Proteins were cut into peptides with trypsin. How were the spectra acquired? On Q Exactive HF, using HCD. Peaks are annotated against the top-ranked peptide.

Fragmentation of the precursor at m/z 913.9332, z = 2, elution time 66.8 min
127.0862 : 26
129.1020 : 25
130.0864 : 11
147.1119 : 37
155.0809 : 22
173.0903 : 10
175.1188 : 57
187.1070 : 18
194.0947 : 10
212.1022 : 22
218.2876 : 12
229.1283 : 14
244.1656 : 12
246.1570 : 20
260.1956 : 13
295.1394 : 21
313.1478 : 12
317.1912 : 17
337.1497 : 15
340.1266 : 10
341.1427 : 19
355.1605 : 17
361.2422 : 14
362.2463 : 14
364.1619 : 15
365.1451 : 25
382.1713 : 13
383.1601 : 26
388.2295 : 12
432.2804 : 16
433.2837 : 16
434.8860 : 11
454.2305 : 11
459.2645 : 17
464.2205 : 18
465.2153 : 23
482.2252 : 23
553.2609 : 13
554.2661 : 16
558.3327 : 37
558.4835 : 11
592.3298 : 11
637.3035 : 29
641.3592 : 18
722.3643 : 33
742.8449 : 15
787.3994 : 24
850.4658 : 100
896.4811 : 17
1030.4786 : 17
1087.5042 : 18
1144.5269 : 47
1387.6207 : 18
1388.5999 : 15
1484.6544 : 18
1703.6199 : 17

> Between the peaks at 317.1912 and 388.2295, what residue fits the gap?
The spacing comes out at 71.0383. That corresponds to alanine (A), residue mass 71.0371.

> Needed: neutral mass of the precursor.
By the relation M = (m/z − 1.00728) × 2, M is 1825.852 Da.

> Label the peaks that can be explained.
y1 +R: 175.1188
y2 +A: 246.1570
y3 +A: 317.1912
y4 +A: 388.2295
y5 +A: 459.2645
y6 +V: 558.3327
y9 +GGD: 787.3994
y12 +GGE: 1030.4786
y13 +G: 1087.5042
y14 +G: 1144.5269
y17 +GGE: 1387.6207
y18 +P: 1484.6544
y18++: 742.8449
b2 +VS: 187.1070
y2-NH3: 229.1283
internal-GPG: 212.1022
internal-PGGE: 341.1427

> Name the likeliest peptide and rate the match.
VSVGPGGEGGGGEGGDVAAAAR
ID confidence: 0.99
Also possible: none close

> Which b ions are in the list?
b2.

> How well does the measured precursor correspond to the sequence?
Since the calculated m/z is 913.9350, the error works out to -2.0 ppm.

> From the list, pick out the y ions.
y1, y2, y3, y4, y5, y6, y9, y12, y13, y14, y17 and y18.